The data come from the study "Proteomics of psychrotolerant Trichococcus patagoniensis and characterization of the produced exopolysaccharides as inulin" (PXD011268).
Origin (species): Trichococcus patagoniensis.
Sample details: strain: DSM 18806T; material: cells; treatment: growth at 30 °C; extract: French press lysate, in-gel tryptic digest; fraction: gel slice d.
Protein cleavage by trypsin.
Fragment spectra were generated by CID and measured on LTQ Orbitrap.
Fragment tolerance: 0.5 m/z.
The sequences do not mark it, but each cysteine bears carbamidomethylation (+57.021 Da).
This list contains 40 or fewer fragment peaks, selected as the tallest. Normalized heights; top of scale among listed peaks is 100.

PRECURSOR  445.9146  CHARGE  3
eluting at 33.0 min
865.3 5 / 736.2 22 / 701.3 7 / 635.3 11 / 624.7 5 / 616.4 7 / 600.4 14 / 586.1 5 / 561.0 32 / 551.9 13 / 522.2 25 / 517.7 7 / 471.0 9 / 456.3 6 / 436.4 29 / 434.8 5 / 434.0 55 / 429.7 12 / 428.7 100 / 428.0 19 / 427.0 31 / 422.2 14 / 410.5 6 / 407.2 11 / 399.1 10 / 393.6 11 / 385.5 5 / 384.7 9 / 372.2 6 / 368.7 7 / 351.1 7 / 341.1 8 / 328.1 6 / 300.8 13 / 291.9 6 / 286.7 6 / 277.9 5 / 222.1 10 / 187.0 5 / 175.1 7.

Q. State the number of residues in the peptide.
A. 11 amino acid residues.

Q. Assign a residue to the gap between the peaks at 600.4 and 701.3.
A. Delta = 100.9; match: threonine (T) (residue mass 101.0).

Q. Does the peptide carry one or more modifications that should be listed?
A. No modifications to list.

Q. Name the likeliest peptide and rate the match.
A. SQRVETLDFLK 99%

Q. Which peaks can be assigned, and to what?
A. 300.8: b_5^2 | 351.1: b_6^2 | 368.7: y_6^2 | 372.2: b_3 | 407.2: y_3 | 456.3: b_8-H2O^2 | 522.2: y_4 | 551.9: y_9-H2O^2 | 561.0: y_9^2 | 600.4: b_5 | 624.7: y_10^2 | 635.3: y_5 | 701.3: b_6 | 736.2: y_6 | 865.3: y_7

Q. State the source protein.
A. Transcription-repair-coupling factor (mfd, A0A2T5IPB0), residues 100 to 110.

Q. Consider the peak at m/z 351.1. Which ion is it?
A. m/z 351.1 = b_6^2; the first 6 residues (SQRVET), charge 2+.